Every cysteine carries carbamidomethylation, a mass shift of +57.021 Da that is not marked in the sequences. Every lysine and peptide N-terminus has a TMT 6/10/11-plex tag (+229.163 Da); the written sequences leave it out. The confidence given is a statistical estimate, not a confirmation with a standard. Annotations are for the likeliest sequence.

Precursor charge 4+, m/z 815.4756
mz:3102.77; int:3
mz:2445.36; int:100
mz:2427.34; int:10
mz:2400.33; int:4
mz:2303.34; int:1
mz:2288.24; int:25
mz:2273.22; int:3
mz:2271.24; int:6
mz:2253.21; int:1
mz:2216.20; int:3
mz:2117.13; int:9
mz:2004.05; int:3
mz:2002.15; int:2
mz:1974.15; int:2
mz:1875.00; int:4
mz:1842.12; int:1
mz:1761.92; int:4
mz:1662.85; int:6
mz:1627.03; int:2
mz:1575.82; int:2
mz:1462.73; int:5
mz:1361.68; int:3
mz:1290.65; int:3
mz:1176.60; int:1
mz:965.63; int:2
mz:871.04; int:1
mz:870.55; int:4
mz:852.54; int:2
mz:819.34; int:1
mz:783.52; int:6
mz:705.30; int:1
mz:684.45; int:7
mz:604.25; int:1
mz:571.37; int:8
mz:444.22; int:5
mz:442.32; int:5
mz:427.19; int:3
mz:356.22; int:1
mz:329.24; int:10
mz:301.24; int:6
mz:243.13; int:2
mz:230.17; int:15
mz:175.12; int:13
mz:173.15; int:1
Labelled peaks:
175.12	y1
2303.34	y17
819.34	y7-H2O
2400.33	y18-H2O
230.17	whole tag
Best match: LSQLGLDAGKIKQVGIICGQESTR (prob. 60%) / anything else (prob. 40%)
Measured neutral mass: 3257.873 Da

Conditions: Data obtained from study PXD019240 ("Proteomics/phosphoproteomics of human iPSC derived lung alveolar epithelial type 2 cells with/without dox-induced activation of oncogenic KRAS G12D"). Sample species: Homo sapiens. Sample details: strain: iPSC line with NKX2-1 GFP and SFTPC tdTomato reporters; material: iPSC-derived alveolar epithelial type 2 cells; genotype: doxycycline-inducible KRAS G12D in AAVS1; extract: whole proteome; tmt mix: doxycycline vs vehicle. Protease used: trypsin. MS/MS acquired on Q Exactive HF-X. Fragments with a clear isotope pattern were recalculated as singly charged ions.